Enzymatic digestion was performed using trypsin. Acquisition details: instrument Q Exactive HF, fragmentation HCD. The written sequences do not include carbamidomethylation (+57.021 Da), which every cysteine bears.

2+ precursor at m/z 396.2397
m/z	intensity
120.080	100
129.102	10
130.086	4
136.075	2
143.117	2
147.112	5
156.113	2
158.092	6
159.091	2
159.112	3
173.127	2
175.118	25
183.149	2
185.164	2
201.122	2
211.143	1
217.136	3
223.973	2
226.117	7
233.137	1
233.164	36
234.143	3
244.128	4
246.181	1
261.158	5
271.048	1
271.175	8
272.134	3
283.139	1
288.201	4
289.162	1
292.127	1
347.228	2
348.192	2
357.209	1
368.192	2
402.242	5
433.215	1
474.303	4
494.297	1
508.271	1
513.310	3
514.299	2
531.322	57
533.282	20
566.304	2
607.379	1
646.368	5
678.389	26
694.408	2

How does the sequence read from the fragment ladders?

The precursor's neutral mass is 790.465 Da, given m/z 396.2397 and charge 2+.

y series, read from the C-terminus, starting from water plus a proton (19.018):
y1 175.118: +156.100 = R
y2 288.201: +113.083 = L/I
y4 474.303: +186.102 = a gap (could be S + V, in either order)
y5 531.322: +57.019 = G
y6 678.389: +147.067 = F
Gap between the last y ion and the whole peptide (MH+): 113.08 = L/I

Together the steps give LFG(186.102 Da)LR, with each open stretch written as its mass. Mass does not tell L from I, so L stands for either.

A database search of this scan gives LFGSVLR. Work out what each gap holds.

The gap of 186.102 is SV, calculated 186.100.
Its calculated mass is 790.470 Da, and the precursor gives 790.465.

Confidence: 98%
Peak labels: imm F 120.080; y1-NH3 158.092; y1 175.118; internal GSV-H2O 226.117; a2 233.164; internal GSV 244.128; b2 261.158; y2-NH3 271.175; y2 288.201; internal FGS 292.127; internal GSVL 357.209; y4 474.303; y5-H2O 513.310; y5-NH3 514.299; y5 531.322; y6 678.389